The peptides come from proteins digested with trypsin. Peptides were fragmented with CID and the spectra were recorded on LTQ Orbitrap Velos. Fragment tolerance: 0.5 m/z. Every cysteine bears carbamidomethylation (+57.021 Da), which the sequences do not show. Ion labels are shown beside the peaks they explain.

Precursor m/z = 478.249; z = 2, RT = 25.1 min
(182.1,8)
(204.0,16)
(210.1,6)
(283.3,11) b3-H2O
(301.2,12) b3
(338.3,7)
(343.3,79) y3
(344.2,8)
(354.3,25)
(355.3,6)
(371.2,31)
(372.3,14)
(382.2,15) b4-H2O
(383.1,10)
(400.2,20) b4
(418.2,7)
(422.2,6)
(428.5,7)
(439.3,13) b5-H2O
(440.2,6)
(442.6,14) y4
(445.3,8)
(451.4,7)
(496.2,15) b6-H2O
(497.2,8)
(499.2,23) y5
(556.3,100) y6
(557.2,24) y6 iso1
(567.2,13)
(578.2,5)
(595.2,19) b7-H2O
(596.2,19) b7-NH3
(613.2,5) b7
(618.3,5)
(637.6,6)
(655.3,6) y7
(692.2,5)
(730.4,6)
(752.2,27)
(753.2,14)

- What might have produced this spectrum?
  EGNVGGVPAR
Estimated probability: 99%
Competing matches: none

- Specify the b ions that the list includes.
  b3, b4 and b7.

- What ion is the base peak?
  The peak at m/z 556.3 is assigned to y6, which represents the last 6 residues (GGVPAR), charge 1+.